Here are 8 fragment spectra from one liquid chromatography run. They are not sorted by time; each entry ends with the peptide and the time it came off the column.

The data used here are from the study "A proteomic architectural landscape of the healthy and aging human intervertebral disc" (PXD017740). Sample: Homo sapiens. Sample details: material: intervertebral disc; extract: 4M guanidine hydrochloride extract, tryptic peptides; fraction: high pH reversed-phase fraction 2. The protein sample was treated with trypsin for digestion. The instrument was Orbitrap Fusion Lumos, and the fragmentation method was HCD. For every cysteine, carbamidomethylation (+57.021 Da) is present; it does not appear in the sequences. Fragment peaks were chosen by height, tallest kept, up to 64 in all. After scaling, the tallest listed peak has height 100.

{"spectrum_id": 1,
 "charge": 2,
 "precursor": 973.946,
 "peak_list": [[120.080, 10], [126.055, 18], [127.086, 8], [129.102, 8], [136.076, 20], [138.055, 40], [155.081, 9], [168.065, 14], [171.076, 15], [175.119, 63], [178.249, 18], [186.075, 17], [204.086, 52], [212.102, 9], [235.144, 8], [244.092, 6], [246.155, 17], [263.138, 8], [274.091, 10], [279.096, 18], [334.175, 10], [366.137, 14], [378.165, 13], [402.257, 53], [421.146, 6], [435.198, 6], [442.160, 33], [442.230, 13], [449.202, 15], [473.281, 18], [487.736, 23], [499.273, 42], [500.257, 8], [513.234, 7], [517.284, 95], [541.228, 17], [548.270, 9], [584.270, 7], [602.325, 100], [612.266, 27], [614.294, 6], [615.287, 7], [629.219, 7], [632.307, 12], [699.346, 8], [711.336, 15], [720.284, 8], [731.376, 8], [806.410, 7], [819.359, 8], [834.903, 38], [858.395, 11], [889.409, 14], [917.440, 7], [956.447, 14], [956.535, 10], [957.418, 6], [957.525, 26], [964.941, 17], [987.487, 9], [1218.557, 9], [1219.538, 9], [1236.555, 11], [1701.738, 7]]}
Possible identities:
#1 YDYVAVFN(deam)GGEVN(deam)DARR 98%
Peaks accounted for: immonium F = 120.080; immonium Y = 136.076; y1 = 175.119; internal YV-CO = 235.144; internal GGE = 244.092; internal YV = 263.138; b2 = 279.096; internal YVA = 334.175; internal DYV = 378.165; y3 = 402.257; b3 = 442.160; internal DYVA = 449.202; y9²⁺ = 487.736; y4-H2O = 499.273; y4-NH3 = 500.257; a4 = 513.234; y4 = 517.284; b4 = 541.228; a5 = 584.270; b5 = 612.266; y5-H2O = 614.294; y5-NH3 = 615.287; y5 = 632.307; b6 = 711.336; y6 = 731.376; y15²⁺ = 834.903; b7 = 858.395; y8 = 917.440; y9-H2O = 956.447; precursor-H2O²⁺ = 964.941; y11-H2O = 1218.557; y11-NH3 = 1219.538; y11 = 1236.555
Elution time: 93.5 minutes

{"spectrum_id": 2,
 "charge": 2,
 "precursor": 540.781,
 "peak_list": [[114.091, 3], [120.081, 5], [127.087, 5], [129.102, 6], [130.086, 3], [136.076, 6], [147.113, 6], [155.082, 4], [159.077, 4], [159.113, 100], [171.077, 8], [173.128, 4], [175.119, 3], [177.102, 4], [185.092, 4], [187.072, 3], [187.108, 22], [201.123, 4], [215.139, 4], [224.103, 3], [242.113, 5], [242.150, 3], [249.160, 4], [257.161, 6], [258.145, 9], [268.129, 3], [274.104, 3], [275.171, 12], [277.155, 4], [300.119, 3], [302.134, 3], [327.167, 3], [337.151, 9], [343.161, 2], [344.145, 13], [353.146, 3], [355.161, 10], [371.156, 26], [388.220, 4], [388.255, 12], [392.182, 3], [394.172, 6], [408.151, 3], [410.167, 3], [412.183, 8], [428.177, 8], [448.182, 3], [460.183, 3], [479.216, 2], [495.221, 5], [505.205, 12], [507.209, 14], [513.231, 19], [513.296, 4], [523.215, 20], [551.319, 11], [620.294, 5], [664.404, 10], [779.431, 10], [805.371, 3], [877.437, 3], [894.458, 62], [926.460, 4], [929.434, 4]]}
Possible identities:
#1 SVN(deam)DLYIQK 99%
Peaks accounted for: y1-H2O = 129.102; y1-NH3 = 130.086; immonium Y = 136.076; y1 = 147.113; a2 = 159.113; b2 = 187.108; internal IQ = 242.150; internal LY-CO = 249.160; y2-H2O = 257.161; y2-NH3 = 258.145; y2 = 275.171; internal LY = 277.155; b3 = 302.134; internal N(deam)DL = 344.145; y3 = 388.255; internal DLY = 392.182; internal N(deam)DLY = 507.209; y4 = 551.319; y5 = 664.404; y6 = 779.431; y7-NH3 = 877.437; y7 = 894.458
Elution time: 49.3 minutes

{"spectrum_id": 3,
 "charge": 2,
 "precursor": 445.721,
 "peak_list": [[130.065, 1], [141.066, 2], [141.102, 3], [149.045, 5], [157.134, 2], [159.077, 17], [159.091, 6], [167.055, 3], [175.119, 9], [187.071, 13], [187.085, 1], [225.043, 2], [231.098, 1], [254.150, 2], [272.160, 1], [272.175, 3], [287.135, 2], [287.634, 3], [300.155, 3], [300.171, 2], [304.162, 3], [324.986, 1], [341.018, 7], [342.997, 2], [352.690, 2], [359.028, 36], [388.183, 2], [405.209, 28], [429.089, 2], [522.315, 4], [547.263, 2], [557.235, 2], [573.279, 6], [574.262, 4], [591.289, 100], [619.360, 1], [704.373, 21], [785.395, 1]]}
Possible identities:
#1 DAIWTER 99%
Peaks accounted for: a2 = 159.077; immonium W = 159.091; y1 = 175.119; b2 = 187.071; internal TE = 231.098; a3 = 272.160; internal IW-CO = 272.175; y2-NH3 = 287.135; y4-NH3²⁺ = 287.634; b3 = 300.155; internal IW = 300.171; y2 = 304.162; y5²⁺ = 352.690; y3-NH3 = 388.183; y3 = 405.209; y4-H2O = 573.279; y4-NH3 = 574.262; y4 = 591.289; y5 = 704.373
Elution time: 48.5 minutes

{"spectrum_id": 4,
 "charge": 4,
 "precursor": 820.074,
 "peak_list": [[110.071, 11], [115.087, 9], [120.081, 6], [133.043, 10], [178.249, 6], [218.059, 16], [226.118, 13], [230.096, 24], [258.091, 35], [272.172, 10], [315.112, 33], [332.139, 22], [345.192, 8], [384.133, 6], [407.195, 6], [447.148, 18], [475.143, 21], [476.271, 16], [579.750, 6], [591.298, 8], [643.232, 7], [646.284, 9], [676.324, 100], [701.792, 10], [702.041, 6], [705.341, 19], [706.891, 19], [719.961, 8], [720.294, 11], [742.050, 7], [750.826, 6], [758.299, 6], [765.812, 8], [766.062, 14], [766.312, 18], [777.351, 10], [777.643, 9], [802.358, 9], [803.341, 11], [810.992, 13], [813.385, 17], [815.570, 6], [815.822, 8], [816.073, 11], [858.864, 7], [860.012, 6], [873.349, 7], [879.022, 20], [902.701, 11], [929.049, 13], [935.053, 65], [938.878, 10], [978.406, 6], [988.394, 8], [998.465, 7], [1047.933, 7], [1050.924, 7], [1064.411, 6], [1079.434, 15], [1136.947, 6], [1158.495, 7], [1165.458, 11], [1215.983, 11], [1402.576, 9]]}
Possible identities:
#1 CGPCPAGFTGN(deam)GSHCTDVNECNAHPCFPR 98%
Peaks accounted for: immonium H = 110.071; immonium F = 120.081; a1 = 133.043; b2 = 218.059; internal PAG = 226.118; internal PC-CO = 230.096; internal PC = 258.091; y2 = 272.172; b3 = 315.112; y6²⁺ = 407.195; a4 = 447.148; b4 = 475.143; y9²⁺ = 579.750; b6 = 643.232; y5 = 676.324; y18³⁺ = 719.961; y18³⁺ 13C = 720.294; y12²⁺ = 750.826; y19³⁺ = 758.299; y27⁴⁺ = 765.812; y27⁴⁺ 13C = 766.062; y27⁴⁺ 13C2 = 766.312; y21³⁺ = 810.992; y6 = 813.385; precursor-H2O⁴⁺ = 815.570; precursor-NH3⁴⁺ = 815.822; precursor-NH3⁴⁺ 13C = 816.073; y14²⁺ = 858.864; y22³⁺ = 860.012; y23³⁺ = 879.022; y24³⁺ = 902.701; y25³⁺ = 935.053; y15²⁺ = 938.878; y26³⁺ = 988.394; y8 = 998.465; y17²⁺ = 1050.924; y18²⁺ = 1079.434; y19²⁺ = 1136.947; y9 = 1158.495; y20²⁺ = 1165.458; y21²⁺ = 1215.983
Elution time: 65.5 minutes

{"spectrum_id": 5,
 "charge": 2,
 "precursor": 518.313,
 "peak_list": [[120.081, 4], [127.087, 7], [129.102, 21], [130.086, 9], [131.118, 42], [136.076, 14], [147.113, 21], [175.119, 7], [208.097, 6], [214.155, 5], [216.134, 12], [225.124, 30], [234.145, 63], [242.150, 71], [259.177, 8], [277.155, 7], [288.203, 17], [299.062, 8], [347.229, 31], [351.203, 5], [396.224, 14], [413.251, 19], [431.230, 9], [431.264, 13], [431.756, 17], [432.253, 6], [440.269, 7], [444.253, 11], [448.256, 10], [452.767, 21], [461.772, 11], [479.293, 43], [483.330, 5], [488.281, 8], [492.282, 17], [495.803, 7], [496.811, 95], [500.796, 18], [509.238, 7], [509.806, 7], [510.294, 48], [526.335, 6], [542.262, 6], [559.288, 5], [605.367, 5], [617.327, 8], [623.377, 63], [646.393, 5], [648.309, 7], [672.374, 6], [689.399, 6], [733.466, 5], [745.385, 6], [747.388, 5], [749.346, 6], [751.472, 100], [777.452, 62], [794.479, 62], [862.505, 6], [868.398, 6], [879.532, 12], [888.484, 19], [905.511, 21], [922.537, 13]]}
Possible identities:
#1 LQK(carb)LYISK 90%
Peaks accounted for: y1-H2O = 129.102; y1-NH3 = 130.086; immonium Y = 136.076; y1 = 147.113; a2 = 214.155; y2-H2O = 216.134; b2-NH3 = 225.124; y2 = 234.145; b2 = 242.150; internal LY = 277.155; y3 = 347.229; b3-NH3 = 396.224; b3 = 413.251; internal K(carb)LY = 448.256; y7-H2O²⁺ = 452.767; y7²⁺ = 461.772; y4-H2O = 492.282; precursor-NH3²⁺ = 509.806; y4 = 510.294; b4 = 526.335; y5-H2O = 605.367; y5 = 623.377; b5-NH3 = 672.374; b5 = 689.399; y6-NH3 = 777.452; y6 = 794.479; y7-NH3 = 905.511; y7 = 922.537
Elution time: 48.9 minutes

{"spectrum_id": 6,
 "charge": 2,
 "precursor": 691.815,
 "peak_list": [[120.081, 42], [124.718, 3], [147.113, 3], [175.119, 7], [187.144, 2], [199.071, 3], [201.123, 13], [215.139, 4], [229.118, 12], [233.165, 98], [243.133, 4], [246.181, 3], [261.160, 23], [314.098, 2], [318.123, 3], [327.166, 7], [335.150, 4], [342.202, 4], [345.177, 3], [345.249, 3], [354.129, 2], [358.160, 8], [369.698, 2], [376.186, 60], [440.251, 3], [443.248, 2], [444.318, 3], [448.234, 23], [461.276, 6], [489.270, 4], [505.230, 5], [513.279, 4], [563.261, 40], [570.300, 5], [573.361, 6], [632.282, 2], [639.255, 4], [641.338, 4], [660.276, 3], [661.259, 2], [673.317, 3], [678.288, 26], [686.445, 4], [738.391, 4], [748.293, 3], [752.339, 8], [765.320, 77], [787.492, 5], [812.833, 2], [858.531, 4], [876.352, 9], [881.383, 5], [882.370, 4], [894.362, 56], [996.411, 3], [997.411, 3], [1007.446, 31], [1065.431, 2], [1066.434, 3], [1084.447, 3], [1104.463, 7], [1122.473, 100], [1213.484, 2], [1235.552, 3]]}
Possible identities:
#1 FIDLESDN(deam)LCR 99%
Peaks accounted for: immonium F = 120.081; y1 = 175.119; internal ID-CO = 201.123; internal LE-CO = 215.139; internal ID = 229.118; a2 = 233.165; internal LE = 243.133; b2 = 261.160; y2-NH3 = 318.123; y2 = 335.150; internal IDL = 342.202; internal DLE = 358.160; b3 = 376.186; y3 = 448.234; a4 = 461.276; b4 = 489.270; y4 = 563.261; y5-H2O = 660.276; y5-NH3 = 661.259; y5 = 678.288; y6-NH3 = 748.293; y6 = 765.320; y7-H2O = 876.352; y7 = 894.362; y8 = 1007.446; y9-H2O = 1104.463; y9 = 1122.473; y10 = 1235.552
Elution time: 89.3 minutes

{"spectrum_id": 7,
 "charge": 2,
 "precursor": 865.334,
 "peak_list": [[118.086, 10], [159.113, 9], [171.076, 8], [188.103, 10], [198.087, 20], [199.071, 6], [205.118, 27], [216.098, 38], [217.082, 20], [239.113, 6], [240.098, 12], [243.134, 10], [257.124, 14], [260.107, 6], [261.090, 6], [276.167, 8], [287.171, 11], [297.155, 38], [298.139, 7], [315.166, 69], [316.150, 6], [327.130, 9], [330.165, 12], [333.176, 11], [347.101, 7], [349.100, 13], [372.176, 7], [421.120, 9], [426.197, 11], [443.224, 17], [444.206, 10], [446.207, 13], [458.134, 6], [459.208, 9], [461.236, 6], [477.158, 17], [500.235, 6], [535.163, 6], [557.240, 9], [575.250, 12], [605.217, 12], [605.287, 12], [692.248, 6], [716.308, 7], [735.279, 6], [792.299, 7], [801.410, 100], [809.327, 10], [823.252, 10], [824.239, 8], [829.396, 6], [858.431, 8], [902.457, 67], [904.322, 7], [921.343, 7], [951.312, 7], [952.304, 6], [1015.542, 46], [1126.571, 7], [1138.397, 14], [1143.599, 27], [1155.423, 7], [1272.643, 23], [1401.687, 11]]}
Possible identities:
#1 NTVMECDACGMQQSV 99%
Peaks accounted for: y1 = 118.086; a2 = 188.103; b2-H2O = 198.087; b2-NH3 = 199.071; y2 = 205.118; b2 = 216.098; a3 = 287.171; b3-H2O = 297.155; b3-NH3 = 298.139; b3 = 315.166; y3-NH3 = 316.150; y3 = 333.176; internal CDA = 347.101; internal CGM = 349.100; internal MEC = 421.120; y4-H2O = 443.224; y4-NH3 = 444.206; b4 = 446.207; y4 = 461.236; internal CGMQ = 477.158; b5-H2O = 557.240; b5 = 575.250; b6 = 735.279; y7-NH3 = 792.299; y7 = 809.327; b8-NH3 = 904.322; b8 = 921.343; b10 = 1138.397; y10 = 1155.423
Elution time: 76.1 minutes

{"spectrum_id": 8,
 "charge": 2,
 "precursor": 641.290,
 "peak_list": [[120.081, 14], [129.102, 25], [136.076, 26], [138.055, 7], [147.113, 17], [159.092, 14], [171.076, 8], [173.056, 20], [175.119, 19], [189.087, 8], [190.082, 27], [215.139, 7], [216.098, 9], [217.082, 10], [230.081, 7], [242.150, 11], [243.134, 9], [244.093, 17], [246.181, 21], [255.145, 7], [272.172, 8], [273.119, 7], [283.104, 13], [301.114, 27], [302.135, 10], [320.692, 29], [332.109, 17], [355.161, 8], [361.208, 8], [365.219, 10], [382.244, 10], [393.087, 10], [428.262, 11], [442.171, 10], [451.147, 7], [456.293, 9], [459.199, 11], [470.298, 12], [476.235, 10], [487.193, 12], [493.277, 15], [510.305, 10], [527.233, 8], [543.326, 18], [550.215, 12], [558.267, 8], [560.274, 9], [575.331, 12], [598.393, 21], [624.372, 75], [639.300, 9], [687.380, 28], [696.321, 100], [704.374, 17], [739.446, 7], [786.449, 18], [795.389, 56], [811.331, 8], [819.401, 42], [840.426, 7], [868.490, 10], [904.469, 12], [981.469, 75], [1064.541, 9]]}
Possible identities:
#1 GN(deam)QWVGYDDVK 98%
Peaks accounted for: y1-H2O = 129.102; immonium Y = 136.076; y1 = 147.113; immonium W = 159.092; b2 = 173.056; y2 = 246.181; a3 = 273.119; b3-H2O = 283.104; b3 = 301.114; y3 = 361.208; internal GYDD = 451.147; a4 = 459.199; y4 = 476.235; b4 = 487.193; y5 = 639.300; y6 = 696.321; y7 = 795.389; y8 = 981.469
Elution time: 68.1 minutes